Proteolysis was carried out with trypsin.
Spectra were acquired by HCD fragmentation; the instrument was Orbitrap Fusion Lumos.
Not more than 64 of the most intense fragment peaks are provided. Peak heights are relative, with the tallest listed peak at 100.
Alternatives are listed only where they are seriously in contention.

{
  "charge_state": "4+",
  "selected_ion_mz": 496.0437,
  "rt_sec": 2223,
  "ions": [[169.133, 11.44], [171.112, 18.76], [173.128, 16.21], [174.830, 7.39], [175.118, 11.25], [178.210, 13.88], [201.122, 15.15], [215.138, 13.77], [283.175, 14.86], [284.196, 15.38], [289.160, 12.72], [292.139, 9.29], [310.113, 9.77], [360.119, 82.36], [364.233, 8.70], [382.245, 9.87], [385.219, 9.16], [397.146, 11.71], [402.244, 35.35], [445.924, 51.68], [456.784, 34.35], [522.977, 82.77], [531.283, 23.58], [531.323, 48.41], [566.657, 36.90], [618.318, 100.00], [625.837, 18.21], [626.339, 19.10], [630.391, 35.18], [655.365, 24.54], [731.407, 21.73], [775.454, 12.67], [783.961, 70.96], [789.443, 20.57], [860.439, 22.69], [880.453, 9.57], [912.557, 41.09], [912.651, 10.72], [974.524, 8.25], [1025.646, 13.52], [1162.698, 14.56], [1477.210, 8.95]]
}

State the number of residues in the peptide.
Residues: 19.

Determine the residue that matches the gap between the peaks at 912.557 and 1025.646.
The gap equals 113.089 and corresponds to leucine or isoleucine (L/I), which has a residue mass of 113.084.

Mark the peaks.
171.112 -> b(2), 175.118 -> y(1), 283.175 -> int PGK, 284.196 -> b(3), 292.139 -> int PGH, 364.233 -> int IHL, 382.245 -> int PGKV, 456.784 -> y(9)(2+), 522.977 -> y(15)(3+), 531.323 -> y(5), 566.657 -> y(16)(3+), 630.391 -> y(6), 655.365 -> int PGHIHL, 775.454 -> y(15)-NH3(2+), 783.961 -> y(15)(2+), 912.557 -> y(9), 1025.646 -> y(10), 1162.698 -> y(11)

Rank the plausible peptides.
IGIMPGHIHLPGKVGIVSR, probability 99%
Likely interfering peptide: HGDSLKEIKIEISELNR, charge 4, m/z 496.02; its peaks: 289.160 -> y(2), 310.113 -> b(3), 397.146 -> b(4), 402.244 -> y(3), 531.283 -> y(4), 618.318 -> y(5), 860.439 -> y(7), 880.453 -> b(8)